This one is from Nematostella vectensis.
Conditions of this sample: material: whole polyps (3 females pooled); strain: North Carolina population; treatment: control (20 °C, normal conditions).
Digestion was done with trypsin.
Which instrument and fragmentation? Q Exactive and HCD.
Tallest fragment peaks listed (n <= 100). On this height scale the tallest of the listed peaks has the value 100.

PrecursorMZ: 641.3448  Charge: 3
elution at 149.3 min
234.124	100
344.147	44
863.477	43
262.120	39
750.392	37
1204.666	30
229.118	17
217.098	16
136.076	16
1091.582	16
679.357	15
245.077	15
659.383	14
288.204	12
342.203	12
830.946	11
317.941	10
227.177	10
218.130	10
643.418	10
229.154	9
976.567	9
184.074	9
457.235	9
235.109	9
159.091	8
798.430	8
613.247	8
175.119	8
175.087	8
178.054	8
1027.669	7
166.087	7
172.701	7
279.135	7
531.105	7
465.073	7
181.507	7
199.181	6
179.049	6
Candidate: NFDEVLLDLLANDFKR
Chance of being right: 0.99
Modified residues: none | Calculated mass: 1920.9945 Da | Mass error: +9.4 ppm | Intensity explained: 68% | Bonds covered: 9 of 15 | Protein: Heat shock 70 kDa protein 14 (NEMVEDRAFT_v1g79267, A7RF55) | Location: 227-242 | Protein's organism: Nematostella vectensis | Order not shown by the fragments: N1-F2, D3-V5, N12-K15
Peak annotations: 175.119: y1 | 199.181: int LL-CO | 227.177: int LL | 229.118: int EV | 234.124: a2 | 245.077: int DE | 262.120: b2 | 342.203: int EVL | 344.147: int DEV | 659.383: y11^2 | 679.357: y5 | 750.392: y6 | 830.946: y14^2 | 863.477: y7 | 976.567: y8 | 1091.582: y9 | 1204.666: y10